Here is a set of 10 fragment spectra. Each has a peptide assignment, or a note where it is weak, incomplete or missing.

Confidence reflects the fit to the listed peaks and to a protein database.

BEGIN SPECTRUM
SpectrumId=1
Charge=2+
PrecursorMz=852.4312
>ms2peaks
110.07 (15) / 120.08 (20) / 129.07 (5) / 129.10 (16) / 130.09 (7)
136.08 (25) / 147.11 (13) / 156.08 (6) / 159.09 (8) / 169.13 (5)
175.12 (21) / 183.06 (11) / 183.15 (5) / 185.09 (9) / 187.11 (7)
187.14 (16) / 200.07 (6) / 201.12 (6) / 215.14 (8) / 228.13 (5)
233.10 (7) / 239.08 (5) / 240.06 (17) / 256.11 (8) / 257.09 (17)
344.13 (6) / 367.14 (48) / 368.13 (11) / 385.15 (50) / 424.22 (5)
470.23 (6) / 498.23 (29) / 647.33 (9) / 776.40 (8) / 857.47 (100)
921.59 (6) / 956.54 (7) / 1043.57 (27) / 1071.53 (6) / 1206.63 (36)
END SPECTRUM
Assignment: [Formyl]-NGGQIYSVPIGGMVQR, probability 80%
Fragment ions: {"136.08": "Imm-Y", "175.12": "y1", "187.11": "SV internal", "200.07": "b2", "228.13": "VQ internal", "239.08": "b3-H2O", "240.06": "b3-NH3", "257.09": "b3", "367.14": "b4-H2O", "385.15": "b4", "470.23": "a5", "498.23": "b5", "647.33": "y6", "857.47": "y8", "956.54": "y9", "1043.57": "y10", "1206.63": "y11"}

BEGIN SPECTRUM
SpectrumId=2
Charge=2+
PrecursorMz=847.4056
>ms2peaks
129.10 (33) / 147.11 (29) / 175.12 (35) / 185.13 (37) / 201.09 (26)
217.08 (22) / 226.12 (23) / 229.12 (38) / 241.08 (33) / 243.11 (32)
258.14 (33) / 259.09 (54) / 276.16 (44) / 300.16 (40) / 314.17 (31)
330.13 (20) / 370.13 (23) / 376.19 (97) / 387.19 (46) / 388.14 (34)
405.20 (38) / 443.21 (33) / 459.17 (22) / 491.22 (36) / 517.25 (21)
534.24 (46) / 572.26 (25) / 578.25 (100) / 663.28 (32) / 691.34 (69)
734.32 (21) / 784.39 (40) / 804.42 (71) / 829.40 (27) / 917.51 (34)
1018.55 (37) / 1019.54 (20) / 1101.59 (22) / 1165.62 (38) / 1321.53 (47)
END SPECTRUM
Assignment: SESGPAM[Oxidation]TLLISN[Deamidated]NSR, probability 95%
Fragment ions: {"175.12": "y1", "217.08": "b2", "226.12": "GPA internal", "376.19": "y3", "491.22": "y4", "578.25": "y5", "691.34": "y6", "804.42": "y7", "917.51": "y8", "1018.55": "y9", "1101.59": "y10-CH4SO"}

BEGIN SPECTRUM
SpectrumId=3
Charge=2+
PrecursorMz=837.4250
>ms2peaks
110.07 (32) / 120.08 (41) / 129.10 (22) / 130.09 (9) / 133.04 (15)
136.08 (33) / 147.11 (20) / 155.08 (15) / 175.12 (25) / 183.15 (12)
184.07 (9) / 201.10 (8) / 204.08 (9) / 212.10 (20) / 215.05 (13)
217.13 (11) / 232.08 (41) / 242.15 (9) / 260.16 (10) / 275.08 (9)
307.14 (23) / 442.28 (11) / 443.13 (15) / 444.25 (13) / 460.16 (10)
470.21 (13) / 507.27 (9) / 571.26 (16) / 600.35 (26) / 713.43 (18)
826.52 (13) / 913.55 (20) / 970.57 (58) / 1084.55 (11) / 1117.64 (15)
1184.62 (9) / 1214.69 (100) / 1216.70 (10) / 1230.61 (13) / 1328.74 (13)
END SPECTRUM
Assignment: AC[Carbamidomethyl]NNPFGSILRPSQL, probability 99%
Fragment ions: {"120.08": "Imm-F", "133.04": "Imm-C(cam)", "204.08": "a2", "212.10": "NP internal", "232.08": "b2", "242.15": "y2-H2O", "260.16": "y2", "275.08": "C[Carbamidomethyl]N internal", "443.13": "b4-NH3", "444.25": "y4", "460.16": "b4", "600.35": "y5", "713.43": "y6", "826.52": "y7", "913.55": "y8", "970.57": "y9", "1117.64": "y10", "1214.69": "y11", "1230.61": "b11", "1328.74": "y12"}

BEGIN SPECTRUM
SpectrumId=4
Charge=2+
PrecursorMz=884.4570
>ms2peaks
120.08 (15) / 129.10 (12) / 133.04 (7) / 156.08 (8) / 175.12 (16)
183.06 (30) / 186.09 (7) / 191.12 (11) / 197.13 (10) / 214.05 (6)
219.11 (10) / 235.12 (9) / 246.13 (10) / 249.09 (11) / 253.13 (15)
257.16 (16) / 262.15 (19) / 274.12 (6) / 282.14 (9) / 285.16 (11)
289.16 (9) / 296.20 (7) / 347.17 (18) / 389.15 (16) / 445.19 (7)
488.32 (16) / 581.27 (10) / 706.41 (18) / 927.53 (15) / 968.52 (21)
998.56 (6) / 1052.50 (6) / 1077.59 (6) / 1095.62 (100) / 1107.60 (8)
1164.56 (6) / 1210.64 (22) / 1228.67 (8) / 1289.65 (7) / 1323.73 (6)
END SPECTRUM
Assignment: AGGVC[Carbamidomethyl]IDPAGGPLDLLSR, probability 99%
Fragment ions: {"133.04": "Imm-C(cam)", "175.12": "y1", "186.09": "b3", "246.13": "C[Carbamidomethyl]I-CO internal", "257.16": "a4", "262.15": "y2", "274.12": "C[Carbamidomethyl]I internal", "285.16": "b4", "389.15": "C[Carbamidomethyl]ID internal", "445.19": "b5", "488.32": "y4", "927.53": "y9", "998.56": "y10", "1095.62": "y11", "1210.64": "y12", "1323.73": "y13"}

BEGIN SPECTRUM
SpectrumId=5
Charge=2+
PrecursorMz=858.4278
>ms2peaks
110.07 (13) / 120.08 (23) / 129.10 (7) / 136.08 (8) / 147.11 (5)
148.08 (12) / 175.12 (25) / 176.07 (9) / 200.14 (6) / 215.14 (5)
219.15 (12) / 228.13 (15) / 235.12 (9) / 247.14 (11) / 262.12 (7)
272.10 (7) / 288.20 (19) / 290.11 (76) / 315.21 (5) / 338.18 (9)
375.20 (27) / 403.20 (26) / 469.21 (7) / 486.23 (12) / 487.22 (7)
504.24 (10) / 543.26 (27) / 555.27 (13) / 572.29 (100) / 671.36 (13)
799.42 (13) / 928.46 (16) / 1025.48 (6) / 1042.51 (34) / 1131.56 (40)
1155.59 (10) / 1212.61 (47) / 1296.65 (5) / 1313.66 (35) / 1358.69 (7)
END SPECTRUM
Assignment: [Formyl]-FNLTGLNEQVPHYR, probability 90%
Fragment ions: {"110.07": "Imm-H", "120.08": "Imm-F", "136.08": "Imm-Y", "148.08": "a1", "175.12": "y1", "176.07": "b1", "200.14": "NL-CO internal", "215.14": "LT internal", "228.13": "NL internal", "235.12": "PH internal", "262.12": "a2", "272.10": "b2-H2O", "290.11": "b2", "338.18": "y2", "375.20": "a3", "403.20": "b3", "486.23": "b4-H2O", "487.22": "b4-NH3", "504.24": "b4", "543.26": "b5-H2O", "555.27": "y4-NH3", "572.29": "y4", "671.36": "y5", "799.42": "y6", "928.46": "y7", "1025.48": "y8-NH3", "1042.51": "y8", "1155.59": "y9", "1212.61": "y10", "1296.65": "y11-NH3", "1313.66": "y11"}

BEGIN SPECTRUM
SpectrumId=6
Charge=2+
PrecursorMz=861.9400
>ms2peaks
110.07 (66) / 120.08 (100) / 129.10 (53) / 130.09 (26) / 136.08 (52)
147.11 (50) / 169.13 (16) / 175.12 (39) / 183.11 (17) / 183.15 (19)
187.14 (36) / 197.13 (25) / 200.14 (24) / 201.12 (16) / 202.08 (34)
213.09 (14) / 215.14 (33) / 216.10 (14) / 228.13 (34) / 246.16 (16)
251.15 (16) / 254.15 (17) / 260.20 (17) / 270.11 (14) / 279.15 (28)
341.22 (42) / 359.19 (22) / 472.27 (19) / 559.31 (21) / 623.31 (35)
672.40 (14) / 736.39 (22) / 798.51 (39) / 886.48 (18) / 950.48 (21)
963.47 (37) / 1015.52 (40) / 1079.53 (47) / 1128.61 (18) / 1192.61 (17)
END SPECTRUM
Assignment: LTNSNIEDVLSM[Oxidation]ELK via the M+1 peak, probability 98%
Fragment ions: {"129.10": "y1-H2O", "130.09": "y1-NH3", "147.11": "y1", "187.14": "a2", "197.13": "b2-H2O", "215.14": "b2", "260.20": "y2", "472.27": "y4-CH4SO", "559.31": "y5-CH4SO", "623.31": "y5", "672.40": "y6-CH4SO", "736.39": "y6", "950.48": "y8", "1015.52": "y9-CH4SO", "1079.53": "y9", "1128.61": "y10-CH4SO", "1192.61": "y10"}

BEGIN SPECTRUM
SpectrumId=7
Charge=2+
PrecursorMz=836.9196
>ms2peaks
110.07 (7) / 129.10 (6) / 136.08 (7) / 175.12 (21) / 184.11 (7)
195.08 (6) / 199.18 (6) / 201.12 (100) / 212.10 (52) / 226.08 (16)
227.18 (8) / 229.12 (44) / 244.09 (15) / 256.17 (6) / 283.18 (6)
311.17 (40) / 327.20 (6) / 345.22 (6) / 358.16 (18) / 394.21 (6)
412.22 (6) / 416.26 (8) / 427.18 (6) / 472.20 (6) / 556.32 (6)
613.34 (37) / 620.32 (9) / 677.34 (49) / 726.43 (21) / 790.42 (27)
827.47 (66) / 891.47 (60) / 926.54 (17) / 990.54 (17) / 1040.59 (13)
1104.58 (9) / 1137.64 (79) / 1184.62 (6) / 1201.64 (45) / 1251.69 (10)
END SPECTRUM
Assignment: DIENPNVTLGGM[Oxidation]AGIR, probability 99%
Fragment ions: {"175.12": "y1", "184.11": "NP-CO internal", "201.12": "a2", "212.10": "NP internal", "226.08": "EN-H2O internal", "229.12": "b2", "244.09": "EN internal", "311.17": "PNV internal", "345.22": "y3", "358.16": "b3", "412.22": "PNVT internal", "416.26": "y4", "472.20": "b4", "556.32": "y6-CH4SO", "613.34": "y7-CH4SO", "620.32": "y6", "677.34": "y7", "726.43": "y8-CH4SO", "790.42": "y8", "827.47": "y9-CH4SO", "891.47": "y9", "926.54": "y10-CH4SO", "990.54": "y10", "1040.59": "y11-CH4SO", "1104.58": "y11", "1137.64": "y12-CH4SO", "1184.62": "y12-NH3", "1201.64": "y12", "1251.69": "y13-CH4SO"}

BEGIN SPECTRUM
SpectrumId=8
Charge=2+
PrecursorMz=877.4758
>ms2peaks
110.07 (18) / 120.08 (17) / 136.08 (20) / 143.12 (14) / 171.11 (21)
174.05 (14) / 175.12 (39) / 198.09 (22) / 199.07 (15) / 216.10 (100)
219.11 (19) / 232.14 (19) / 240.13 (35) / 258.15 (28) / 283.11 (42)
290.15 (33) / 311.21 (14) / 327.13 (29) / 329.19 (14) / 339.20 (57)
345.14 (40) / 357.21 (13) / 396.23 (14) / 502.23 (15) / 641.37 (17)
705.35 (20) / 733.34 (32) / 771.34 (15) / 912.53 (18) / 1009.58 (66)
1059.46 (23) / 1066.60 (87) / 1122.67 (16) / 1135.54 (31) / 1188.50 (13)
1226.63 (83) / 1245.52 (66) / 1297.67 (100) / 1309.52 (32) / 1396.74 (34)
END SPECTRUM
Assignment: GLSVVAC[Carbamidomethyl]GPATVVAAAGPR via the M+1 peak, probability 99%
Fragment ions: {"143.12": "a2", "171.11": "b2", "175.12": "y1", "240.13": "b3-H2O", "258.15": "b3", "339.20": "b4-H2O", "357.21": "b4", "641.37": "y7", "912.53": "y10", "1009.58": "y11", "1066.60": "y12", "1226.63": "y13", "1297.67": "y14", "1396.74": "y15"}

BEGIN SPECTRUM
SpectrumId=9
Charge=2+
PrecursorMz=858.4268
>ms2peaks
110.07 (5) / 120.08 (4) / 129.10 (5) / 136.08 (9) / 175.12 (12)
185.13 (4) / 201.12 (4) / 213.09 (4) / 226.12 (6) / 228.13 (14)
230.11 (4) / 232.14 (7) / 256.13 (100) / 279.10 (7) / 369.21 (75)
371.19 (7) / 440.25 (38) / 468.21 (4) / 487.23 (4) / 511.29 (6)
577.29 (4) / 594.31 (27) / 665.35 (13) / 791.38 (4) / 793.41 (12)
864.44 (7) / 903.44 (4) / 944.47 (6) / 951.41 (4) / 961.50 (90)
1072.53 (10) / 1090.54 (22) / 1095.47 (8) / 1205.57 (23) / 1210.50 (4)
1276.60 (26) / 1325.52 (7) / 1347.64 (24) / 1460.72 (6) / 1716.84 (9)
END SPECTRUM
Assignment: [Formyl]-GAVLAADEPAGAAPQHGR, probability 90%
Fragment ions: {"110.07": "Imm-H", "175.12": "y1", "185.13": "LA internal", "226.12": "PQ internal", "228.13": "a3", "232.14": "y2", "256.13": "b3", "369.21": "b4", "371.19": "LAAD internal", "440.25": "b5", "511.29": "b6", "577.29": "y5-NH3", "594.31": "y5", "665.35": "y6", "793.41": "y8", "864.44": "y9", "944.47": "y10-NH3", "961.50": "y10", "1072.53": "y11-H2O", "1090.54": "y11", "1205.57": "y12", "1276.60": "y13", "1460.72": "y15"}

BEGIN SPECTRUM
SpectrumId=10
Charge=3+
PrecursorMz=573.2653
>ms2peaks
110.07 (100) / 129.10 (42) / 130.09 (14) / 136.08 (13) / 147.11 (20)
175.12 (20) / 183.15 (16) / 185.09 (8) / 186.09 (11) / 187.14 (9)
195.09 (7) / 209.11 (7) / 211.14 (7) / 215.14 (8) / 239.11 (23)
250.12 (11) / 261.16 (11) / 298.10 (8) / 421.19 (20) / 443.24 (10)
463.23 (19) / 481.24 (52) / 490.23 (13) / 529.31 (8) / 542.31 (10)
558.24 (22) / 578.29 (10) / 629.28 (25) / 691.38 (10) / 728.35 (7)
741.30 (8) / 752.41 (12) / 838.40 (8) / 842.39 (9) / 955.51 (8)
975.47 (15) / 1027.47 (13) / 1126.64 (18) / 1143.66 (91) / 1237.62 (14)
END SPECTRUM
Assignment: INM[Oxidation]DHNLSTSVNN[Deamidated]NK, probability 45% or INM[Oxidation]DHNLSTSVN[Deamidated]NNK, probability 30% or INM[Oxidation]DHNLSTSVNNN[Deamidated]K, probability 5%
Fragment ions for the leading candidate: {"110.07": "Imm-H", "129.10": "y1-H2O", "130.09": "y1-NH3", "147.11": "y1", "261.16": "y2", "490.23": "y4", "741.30": "b6"}

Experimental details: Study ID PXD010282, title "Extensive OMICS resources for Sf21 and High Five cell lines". Species in the dataset: Spodoptera frugiperda and Trichoplusia ni. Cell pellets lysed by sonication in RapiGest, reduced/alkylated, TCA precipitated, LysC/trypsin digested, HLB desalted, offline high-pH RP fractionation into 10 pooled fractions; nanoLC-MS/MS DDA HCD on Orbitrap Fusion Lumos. Enzymatic digestion was performed using trypsin. Multiply charged fragments may be listed at their singly charged m/z, since the data were charge-deconvoluted.